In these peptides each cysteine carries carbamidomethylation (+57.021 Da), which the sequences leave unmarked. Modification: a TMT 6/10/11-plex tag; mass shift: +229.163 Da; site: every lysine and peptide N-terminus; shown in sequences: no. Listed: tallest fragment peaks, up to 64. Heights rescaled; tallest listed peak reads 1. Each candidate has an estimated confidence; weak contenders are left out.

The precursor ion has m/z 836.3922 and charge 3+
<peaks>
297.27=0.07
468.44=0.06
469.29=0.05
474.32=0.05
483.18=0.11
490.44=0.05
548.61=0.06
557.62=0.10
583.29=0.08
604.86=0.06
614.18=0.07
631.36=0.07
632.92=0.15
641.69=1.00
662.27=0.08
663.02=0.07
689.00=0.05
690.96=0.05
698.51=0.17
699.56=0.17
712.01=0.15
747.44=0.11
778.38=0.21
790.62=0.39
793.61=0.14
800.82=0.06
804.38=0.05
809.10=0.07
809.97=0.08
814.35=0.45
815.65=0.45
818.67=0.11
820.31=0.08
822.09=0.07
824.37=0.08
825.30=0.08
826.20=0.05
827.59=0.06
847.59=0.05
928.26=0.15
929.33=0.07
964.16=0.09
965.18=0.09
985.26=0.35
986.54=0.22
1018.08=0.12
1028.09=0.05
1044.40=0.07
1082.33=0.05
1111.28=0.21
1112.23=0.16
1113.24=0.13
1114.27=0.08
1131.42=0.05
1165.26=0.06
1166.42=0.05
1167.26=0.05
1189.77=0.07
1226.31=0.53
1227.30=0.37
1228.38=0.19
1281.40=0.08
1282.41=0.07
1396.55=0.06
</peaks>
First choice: CIQM[+15.9949]WFDPAQGNPNEEVAR
Est. probability: 99%
Molecular formula: C105[13C]4H164N29[15N]O34S2 | Calculated monoisotopic mass: 2506.1572 Da | Intensity explained: 54% | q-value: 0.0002
Labelled peaks:
<peaks>
297.27=0.07 "unassigned"
468.44=0.06 "unassigned"
469.29=0.05 "unassigned"
474.32=0.05 "unassigned"
483.18=0.11 "unassigned"
490.44=0.05 "unassigned"
548.61=0.06 "unassigned"
557.62=0.10 "y10 2+"
583.29=0.08 "unassigned"
604.86=0.06 "unassigned"
614.18=0.07 "b3-NH3"
631.36=0.07 "b3"
632.92=0.15 "unassigned"
641.69=1.00 "y12 2+"
662.27=0.08 "b8 2+"
663.02=0.07 "unassigned"
689.00=0.05 "unassigned"
690.96=0.05 "unassigned"
698.51=0.17 "y13 2+"
699.56=0.17 "unassigned"
712.01=0.15 "unassigned"
747.44=0.11 "unassigned"
778.38=0.21 "b4"
790.62=0.39 "b11 2+"
793.61=0.14 "unassigned"
800.82=0.06 "unassigned"
804.38=0.05 "unassigned"
809.10=0.07 "unassigned"
809.97=0.08 "unassigned"
814.35=0.45 "y7"
815.65=0.45 "unassigned"
818.67=0.11 "unassigned"
820.31=0.08 "unassigned"
822.09=0.07 "unassigned"
824.37=0.08 "unassigned"
825.30=0.08 "unassigned"
826.20=0.05 "unassigned"
827.59=0.06 "unassigned"
847.59=0.05 "unassigned"
928.26=0.15 "y8"
929.33=0.07 "y8 isotope"
964.16=0.09 "b5"
965.18=0.09 "unassigned"
985.26=0.35 "y9"
986.54=0.22 "unassigned"
1018.08=0.12 "unassigned"
1028.09=0.05 "unassigned"
1044.40=0.07 "unassigned"
1082.33=0.05 "unassigned"
1111.28=0.21 "b6"
1112.23=0.16 "b6 isotope"
1113.24=0.13 "unassigned"
1114.27=0.08 "unassigned"
1131.42=0.05 "b17 2+"
1165.26=0.06 "unassigned"
1166.42=0.05 "unassigned"
1167.26=0.05 "unassigned"
1189.77=0.07 "unassigned"
1226.31=0.53 "b7"
1227.30=0.37 "b7 isotope"
1228.38=0.19 "unassigned"
1281.40=0.08 "y12"
1282.41=0.07 "y12 isotope"
1396.55=0.06 "y13"
</peaks>

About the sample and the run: Material from Homo sapiens was analysed. Digestion enzyme: trypsin. Instrument = Orbitrap Fusion; fragmentation = CID. Expect fragment mass errors of up to 0.5 m/z.